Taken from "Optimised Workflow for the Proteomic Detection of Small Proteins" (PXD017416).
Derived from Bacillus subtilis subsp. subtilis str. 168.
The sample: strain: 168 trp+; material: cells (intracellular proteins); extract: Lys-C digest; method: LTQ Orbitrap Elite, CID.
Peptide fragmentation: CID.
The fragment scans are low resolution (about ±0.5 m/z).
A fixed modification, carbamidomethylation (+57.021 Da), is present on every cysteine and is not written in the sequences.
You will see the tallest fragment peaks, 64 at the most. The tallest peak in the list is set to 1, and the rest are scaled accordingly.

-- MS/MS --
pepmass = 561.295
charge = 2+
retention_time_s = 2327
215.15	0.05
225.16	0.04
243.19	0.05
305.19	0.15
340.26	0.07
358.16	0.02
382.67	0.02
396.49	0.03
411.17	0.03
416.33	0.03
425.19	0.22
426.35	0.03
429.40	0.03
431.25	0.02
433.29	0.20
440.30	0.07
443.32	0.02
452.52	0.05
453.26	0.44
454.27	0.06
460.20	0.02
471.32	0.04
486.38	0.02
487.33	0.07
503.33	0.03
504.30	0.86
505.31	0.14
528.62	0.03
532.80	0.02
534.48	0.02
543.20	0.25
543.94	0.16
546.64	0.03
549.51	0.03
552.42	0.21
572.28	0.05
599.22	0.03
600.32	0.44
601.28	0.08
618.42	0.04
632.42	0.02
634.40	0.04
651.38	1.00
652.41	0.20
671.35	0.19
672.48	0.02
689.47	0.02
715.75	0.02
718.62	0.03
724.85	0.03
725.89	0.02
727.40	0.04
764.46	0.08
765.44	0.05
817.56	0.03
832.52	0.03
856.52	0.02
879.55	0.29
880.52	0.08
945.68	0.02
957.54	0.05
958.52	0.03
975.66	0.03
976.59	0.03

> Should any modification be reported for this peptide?
No modification to report.

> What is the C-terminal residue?
It is lysine (K).

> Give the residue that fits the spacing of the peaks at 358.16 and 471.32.
Gap of 113.16 observed, consistent with residue mass 113.08 for leucine or isoleucine (L/I).

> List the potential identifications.
EIDLFAQGTK
Confidence in the match: almost certain

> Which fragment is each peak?
a2 (215.15), b2-H2O (225.16), b2 (243.19), y3 (305.19), b3-H2O (340.26), b3 (358.16), y4-NH3 (416.33), y4 (433.29), y8^2+ (440.30), a4 (443.32), b4-H2O (453.26), b4 (471.32), y5-H2O (486.38), y5-NH3 (487.33), y5 (504.30), y5 iso1 (505.31), parent-H2O^2+ (552.42), b5-H2O (600.32), b5-H2O iso1 (601.28), b5 (618.42), y6-NH3 (634.40), y6 (651.38), y6 iso1 (652.41), b6-H2O (671.35), b6-H2O iso1 (672.48), b6 (689.47), y7 (764.46), y7 iso1 (765.44), b7 (817.56), b8-H2O (856.52), y8 (879.55), y8 iso1 (880.52), b9-H2O (957.54)

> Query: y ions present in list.
y3, y4, y5, y6, y7 and y8.

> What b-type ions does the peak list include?
b2, b3, b4, b5, b6 and b7.

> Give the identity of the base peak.
You are looking at y6 at m/z 651.38, which corresponds to the last 6 residues (FAQGTK), charge 1+.

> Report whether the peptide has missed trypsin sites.
Count: 0.